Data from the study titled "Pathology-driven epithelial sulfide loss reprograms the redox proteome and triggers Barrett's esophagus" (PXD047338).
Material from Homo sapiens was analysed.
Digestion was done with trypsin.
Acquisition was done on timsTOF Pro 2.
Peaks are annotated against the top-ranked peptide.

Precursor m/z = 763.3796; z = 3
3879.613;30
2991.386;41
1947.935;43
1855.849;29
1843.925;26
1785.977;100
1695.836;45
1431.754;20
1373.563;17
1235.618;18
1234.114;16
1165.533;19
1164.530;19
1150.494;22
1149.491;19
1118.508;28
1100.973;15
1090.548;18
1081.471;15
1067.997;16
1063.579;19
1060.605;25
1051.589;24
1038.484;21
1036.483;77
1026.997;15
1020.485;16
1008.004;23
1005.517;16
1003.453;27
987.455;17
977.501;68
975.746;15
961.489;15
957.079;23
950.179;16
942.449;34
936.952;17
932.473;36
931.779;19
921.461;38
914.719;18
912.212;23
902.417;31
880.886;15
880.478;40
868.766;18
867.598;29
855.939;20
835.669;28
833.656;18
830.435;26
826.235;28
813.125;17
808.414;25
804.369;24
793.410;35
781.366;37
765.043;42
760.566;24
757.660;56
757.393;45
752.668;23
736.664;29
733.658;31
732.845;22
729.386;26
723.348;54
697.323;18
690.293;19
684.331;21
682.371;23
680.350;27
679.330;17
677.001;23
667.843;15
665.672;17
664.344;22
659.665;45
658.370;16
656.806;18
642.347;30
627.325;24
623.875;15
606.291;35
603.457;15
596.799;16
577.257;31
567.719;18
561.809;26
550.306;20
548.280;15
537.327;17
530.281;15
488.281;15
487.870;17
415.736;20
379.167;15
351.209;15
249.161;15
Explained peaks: y4 = 550.31; y5 +E = 679.33; y7 +EI = 921.46; y8 +D = 1036.48; y9 +Q = 1164.53; b7^2 = 415.74; b8 +M[+15.9949] = 977.50; b11^2 +FQD = 684.33; b10-17 = 1235.62; y9+i = 1165.53
Assignment: KKPEISFM[+15.9949]FQDEIEDFLR
ID confidence: very likely, 90%
Formula: C104H158N24O32S | Calculated mass: 2287.1195 Da | Intensity explained: 12% | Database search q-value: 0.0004 | Protein match: E3 UFM1-protein ligase 1 (UFL1, O94874) | Location: 470-487 | Species: Homo sapiens | Order taken from the database: K1-F7, E12-I13, D15-R18